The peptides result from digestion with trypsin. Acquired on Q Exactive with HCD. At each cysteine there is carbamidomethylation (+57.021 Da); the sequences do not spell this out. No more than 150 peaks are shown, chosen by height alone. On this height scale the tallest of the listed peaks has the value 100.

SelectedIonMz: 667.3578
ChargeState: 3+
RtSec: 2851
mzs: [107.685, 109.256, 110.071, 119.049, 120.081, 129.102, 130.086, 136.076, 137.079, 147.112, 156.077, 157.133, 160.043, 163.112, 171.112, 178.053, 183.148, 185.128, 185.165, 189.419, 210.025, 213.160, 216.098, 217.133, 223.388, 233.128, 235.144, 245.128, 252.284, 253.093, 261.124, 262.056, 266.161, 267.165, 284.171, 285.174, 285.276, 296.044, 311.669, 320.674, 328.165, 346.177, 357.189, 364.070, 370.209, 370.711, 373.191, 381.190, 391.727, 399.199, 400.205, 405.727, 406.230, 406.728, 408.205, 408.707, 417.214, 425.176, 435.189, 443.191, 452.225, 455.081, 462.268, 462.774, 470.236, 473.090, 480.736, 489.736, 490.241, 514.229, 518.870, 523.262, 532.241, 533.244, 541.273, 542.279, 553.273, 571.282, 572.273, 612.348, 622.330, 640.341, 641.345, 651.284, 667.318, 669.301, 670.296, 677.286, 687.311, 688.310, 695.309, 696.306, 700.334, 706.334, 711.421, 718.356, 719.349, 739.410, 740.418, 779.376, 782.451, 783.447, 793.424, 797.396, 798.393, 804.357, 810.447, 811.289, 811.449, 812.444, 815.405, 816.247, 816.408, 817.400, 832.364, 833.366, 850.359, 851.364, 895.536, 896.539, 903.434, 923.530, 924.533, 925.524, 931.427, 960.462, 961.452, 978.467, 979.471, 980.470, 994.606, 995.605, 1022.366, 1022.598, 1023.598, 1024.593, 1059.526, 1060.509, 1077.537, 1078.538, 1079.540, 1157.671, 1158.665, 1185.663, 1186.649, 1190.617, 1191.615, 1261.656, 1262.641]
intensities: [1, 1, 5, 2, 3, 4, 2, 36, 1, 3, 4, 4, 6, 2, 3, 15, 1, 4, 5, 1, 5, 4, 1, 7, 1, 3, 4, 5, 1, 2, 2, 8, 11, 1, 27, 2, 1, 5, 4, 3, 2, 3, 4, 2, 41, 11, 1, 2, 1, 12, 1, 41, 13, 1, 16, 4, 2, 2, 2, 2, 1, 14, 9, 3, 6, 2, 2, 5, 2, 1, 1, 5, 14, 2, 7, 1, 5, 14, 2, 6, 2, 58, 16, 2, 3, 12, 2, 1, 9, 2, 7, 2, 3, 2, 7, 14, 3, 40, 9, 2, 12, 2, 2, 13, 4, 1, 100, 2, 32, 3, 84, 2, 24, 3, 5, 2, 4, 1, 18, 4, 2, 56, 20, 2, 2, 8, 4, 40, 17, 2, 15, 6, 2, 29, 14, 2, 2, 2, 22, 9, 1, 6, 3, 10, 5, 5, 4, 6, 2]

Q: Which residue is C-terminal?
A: Lysine, K.

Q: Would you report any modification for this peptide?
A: No, none to report.

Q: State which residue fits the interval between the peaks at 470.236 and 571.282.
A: Here the gap is 101.046, a match for threonine (T) with its residue mass of 101.048.

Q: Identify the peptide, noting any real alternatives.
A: RAEPSVVAIVYPFTADHK - very strong

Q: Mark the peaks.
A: imm. H (110.071), imm. F (120.081), y1-H2O (129.102), y1-NH3 (130.086), imm. Y (136.076), imm. Y M+1 (137.079), y1 (147.112), int. AI-CO (157.133), int. VA (171.112), int. AI (185.128), int. IV-CO (185.165), int. IV (213.160), int. PF-CO (217.133), int. YP-CO (233.128), int. PF (245.128), int. DH (253.093), int. YP (261.124), y2-H2O (266.161), y2-H2O M+1 (267.165), y2 (284.171), y2 M+1 (285.174), b6-H2O^2 (311.669), b6^2 (320.674), int. PFT-H2O (328.165), int. PFT (346.177), b3 (357.189), b7^2 (370.209), b7^2 M+1 (370.711), y3-H2O (381.190), y3 (399.199), y3 M+1 (400.205), b8^2 (405.727), b8^2 M+1 (406.230), b8^2 M+2 (406.728), y7^2 (408.205), y7^2 M+1 (408.707), int. PFTA (417.214), int. TADH (425.176), int. FTAD (435.189), y4-H2O (452.225), b9^2 (462.268), b9^2 M+1 (462.774), y4 (470.236), y8-H2O^2 (480.736), y8^2 (489.736), y8^2 M+1 (490.241), b5-H2O (523.262), int. PFTAD (532.241), int. PFTAD M+1 (533.244), b5 (541.273), b5 M+1 (542.279), y5-H2O (553.273), y5 (571.282), a6 (612.348), b6-H2O (622.330), b6 (640.341), b6 M+1 (641.345), int. PFTADH (669.301), y6 (718.356), b7 (739.410), b7 M+1 (740.418), a8 (782.451), b8-NH3 (793.424), y7-H2O (797.396), y7-H2O M+1 (798.393), b8 (810.447), b8 M+1 (811.449), y7 (815.405), y7 M+1 (816.408), a9 (895.536), a9 M+1 (896.539), b9 (923.530), b9 M+1 (924.533), y8-H2O (960.462), y8 (978.467), y8 M+1 (979.471), y8 M+2 (980.470), a10 (994.606), a10 M+1 (995.605), b10 (1022.598), b10 M+1 (1023.598), b10 M+2 (1024.593), y9-H2O (1059.526), y9-NH3 (1060.509), y9 (1077.537), y9 M+1 (1078.538), y9 M+2 (1079.540), a11 (1157.671), a11 M+1 (1158.665), b11 (1185.663), y10 (1190.617), y10 M+1 (1191.615), y11 (1261.656)

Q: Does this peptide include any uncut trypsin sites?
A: Total missed: 1 (after R1).

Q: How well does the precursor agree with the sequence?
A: Compared with the calculated m/z (667.3582), the error amounts to -0.6 ppm.

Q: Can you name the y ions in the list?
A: y1, y2, y3, y4, y5, y6, y7, y8, y9, y10 and y11.